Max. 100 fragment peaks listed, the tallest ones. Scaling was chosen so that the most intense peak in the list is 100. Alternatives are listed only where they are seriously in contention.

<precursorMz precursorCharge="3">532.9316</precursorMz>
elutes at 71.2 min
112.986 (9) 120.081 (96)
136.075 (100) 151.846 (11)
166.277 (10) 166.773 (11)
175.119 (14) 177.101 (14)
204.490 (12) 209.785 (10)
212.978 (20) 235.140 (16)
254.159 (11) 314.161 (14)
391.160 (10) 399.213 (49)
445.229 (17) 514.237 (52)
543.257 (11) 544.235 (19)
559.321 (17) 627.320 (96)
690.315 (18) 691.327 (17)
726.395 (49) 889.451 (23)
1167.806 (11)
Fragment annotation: {"y1+ +R": 175.119, "y3+ +SH": 399.213, "y4+ +D": 514.237, "y5+ +L": 627.320, "y5++": 314.161, "y6+ +V": 726.395, "y7+ +Y": 889.451, "y7++": 445.229, "b3+ +QDF": 391.160, "b5-H2O+": 543.257, "b5-NH3+": 544.235, "imm F": 120.081, "imm Y": 136.075}
Candidate peptides:
1) QDFLGFYVLDSHR (0.99)
Theoretical neutral mass: 1595.7732 Da
Intensity explained: 75%
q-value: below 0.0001
From protein: Inter-alpha-trypsin inhibitor heavy chain H1 (ITIH1, Q0VCM5)

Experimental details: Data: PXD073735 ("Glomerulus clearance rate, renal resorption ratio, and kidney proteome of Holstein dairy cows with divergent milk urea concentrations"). Source species: Bos taurus. Conditions of this sample: strain: German Holstein; material: kidney cortex and medulla; medium: total mixed ration, 15% crude protein. Digestion protease: trypsin. Instrument: Q Exactive HF.